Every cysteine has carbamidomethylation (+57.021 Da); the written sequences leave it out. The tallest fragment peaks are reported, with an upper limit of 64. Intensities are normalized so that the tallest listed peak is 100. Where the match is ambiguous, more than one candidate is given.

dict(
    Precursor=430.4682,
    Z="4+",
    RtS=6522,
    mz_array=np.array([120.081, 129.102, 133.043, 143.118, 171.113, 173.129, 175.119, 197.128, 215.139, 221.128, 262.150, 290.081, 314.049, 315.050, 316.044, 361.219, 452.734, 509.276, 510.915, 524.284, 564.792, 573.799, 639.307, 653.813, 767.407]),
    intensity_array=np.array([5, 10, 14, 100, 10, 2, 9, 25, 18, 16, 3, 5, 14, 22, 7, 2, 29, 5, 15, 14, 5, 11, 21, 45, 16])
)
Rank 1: GIELCELHKDYVSR - confident, 99%
Chemical formula: C74H119N21O24S
Explained intensity: 68%
Cleavages seen: 11 of 13
Species: Pseudomonas putida
Precursor neutral mass: 1717.844 Da
Stretches of unproven order: G1-I2, E3-L4
Assigned peaks:
| m/z | ion |
|---|---|
| 143.118 | a2 |
| 653.813 | y10(2+) |
| 452.734 | y7(2+) |
| 639.307 | y5 |
| 767.407 | y6 |
| 133.043 | imm C(cam) |
| 524.284 | y4 |
| 573.799 | y9(2+) |
| 171.113 | b2 |
| 175.119 | y1 |
| 564.792 | y9-18(2+) |
| 509.276 | y8(2+) |
| 290.081 | int. CE |
| 262.150 | y2 |
| 361.219 | y3 |

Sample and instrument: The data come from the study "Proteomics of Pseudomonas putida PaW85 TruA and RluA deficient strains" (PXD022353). Species of origin: Pseudomonas putida KT2440. Enzyme: trypsin. Which instrument? LTQ Orbitrap XL.